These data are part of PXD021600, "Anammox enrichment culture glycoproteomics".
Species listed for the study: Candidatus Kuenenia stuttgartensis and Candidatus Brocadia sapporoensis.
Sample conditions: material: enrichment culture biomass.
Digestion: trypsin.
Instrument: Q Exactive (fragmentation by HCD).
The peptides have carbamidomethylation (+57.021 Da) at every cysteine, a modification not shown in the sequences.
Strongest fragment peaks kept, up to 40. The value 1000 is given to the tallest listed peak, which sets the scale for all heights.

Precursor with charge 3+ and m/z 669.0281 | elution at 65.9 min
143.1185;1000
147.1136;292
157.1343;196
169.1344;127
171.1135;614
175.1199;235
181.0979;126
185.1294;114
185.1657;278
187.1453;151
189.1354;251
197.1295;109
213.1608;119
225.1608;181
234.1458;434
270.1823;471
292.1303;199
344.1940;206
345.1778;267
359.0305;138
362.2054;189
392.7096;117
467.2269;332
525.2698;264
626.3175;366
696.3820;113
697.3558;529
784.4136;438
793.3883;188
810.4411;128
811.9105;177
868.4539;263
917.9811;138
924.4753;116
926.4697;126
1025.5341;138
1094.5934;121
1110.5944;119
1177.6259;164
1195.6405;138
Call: GLVIVRPDDETLATYQSK [0.99]
Modified residues: none
Calculated mass: 2004.0528 Da
Matched intensity: 69%
Species: Kuenenia stuttgartiensis
Neutral mass: 2004.062 Da
Order not fixed by the main ion series: G1-L2, V5-E10
Assigned peaks:
143.1185;1000 a2+
147.1136;292 y1+
157.1343;196 int. LA-CO
169.1344;127 unknown
171.1135;614 b2+
175.1199;235 unknown
181.0979;126 unknown
185.1294;114 int. LA
185.1657;278 int. LV-CO
187.1453;151 unknown
189.1354;251 unknown
197.1295;109 unknown
213.1608;119 int. LV
225.1608;181 unknown
234.1458;434 y2+
270.1823;471 b3+
292.1303;199 int. YQ
344.1940;206 y3-H2O+
345.1778;267 y3-NH3+
359.0305;138 unknown
362.2054;189 y3+
392.7096;117 unknown
467.2269;332 unknown
525.2698;264 y4+
626.3175;366 y5+
696.3820;113 unknown
697.3558;529 y6+
784.4136;438 unknown
793.3883;188 unknown
810.4411;128 y7+
811.9105;177 y14++
868.4539;263 y15++
917.9811;138 y16++
924.4753;116 unknown
926.4697;126 unknown
1025.5341;138 unknown
1094.5934;121 b10+
1110.5944;119 unknown
1177.6259;164 b11-H2O+
1195.6405;138 b11+